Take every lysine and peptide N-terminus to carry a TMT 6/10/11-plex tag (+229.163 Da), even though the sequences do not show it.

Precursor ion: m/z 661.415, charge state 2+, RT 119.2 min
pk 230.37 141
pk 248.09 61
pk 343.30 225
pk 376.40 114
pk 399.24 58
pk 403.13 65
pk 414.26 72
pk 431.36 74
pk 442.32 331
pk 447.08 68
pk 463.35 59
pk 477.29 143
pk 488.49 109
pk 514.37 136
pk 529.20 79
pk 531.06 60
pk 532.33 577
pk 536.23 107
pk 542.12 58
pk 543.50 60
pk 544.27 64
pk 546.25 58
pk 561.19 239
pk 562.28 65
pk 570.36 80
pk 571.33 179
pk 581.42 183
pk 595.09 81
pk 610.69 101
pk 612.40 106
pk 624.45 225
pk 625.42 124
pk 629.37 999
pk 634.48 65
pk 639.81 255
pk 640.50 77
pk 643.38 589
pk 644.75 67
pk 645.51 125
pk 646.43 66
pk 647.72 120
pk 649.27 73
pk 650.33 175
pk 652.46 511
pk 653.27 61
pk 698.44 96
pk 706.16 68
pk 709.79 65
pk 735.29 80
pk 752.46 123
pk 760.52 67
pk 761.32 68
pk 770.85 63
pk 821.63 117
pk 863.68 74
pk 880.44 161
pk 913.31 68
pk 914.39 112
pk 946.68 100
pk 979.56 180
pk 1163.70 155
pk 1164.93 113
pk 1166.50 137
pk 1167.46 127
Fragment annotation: 376.40 (y1 +K), 477.29 (y2 +T), 624.45 (y3 +F), 752.46 (y4 +Q), 880.44 (y5 +Q), 979.56 (y6 +V), 343.30 (b1 +L), 442.32 (b2 +V), 570.36 (b3 +Q), 698.44 (b4 +Q), 946.68 (b6 +FT), 414.26 (a2), 652.46 (precursor-18(2+))
Best match: LVQQFTK [99%]
Modified residues: only the fixed ones
Intensity explained: 25%
Bonds covered: 6 of 6
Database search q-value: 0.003

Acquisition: Protease: trypsin. Acquired on Orbitrap Fusion Lumos with CID. Fragment m/z values are accurate only to about 0.5.